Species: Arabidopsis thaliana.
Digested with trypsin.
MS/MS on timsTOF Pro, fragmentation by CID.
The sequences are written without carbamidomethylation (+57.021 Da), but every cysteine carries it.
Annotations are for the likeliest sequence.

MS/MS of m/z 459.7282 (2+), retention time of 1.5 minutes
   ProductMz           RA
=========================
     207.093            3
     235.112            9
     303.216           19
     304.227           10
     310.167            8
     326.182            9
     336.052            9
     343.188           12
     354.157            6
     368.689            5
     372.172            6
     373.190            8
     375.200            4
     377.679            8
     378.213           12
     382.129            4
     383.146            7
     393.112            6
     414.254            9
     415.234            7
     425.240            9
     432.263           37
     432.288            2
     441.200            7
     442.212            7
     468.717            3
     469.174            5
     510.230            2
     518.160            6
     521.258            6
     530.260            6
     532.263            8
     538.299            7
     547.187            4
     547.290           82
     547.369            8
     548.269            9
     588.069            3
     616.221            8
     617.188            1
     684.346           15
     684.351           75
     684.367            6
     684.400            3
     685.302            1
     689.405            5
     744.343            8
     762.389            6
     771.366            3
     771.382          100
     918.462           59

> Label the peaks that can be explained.
235.112,b2+
303.216,y2+
354.157,b3-H2O+
372.172,b3+
377.679,y6-NH3++
414.254,y3-H2O+
415.234,y3-NH3+
432.263,y3+
469.174,internal SHDE
530.260,y4-NH3+
547.290,y4+
684.346,y5+
744.343,b6+
771.382,y6+

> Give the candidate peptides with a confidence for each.
FSHDEKR
Confidence in the match: 99%

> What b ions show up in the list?
b2, b3 and b6.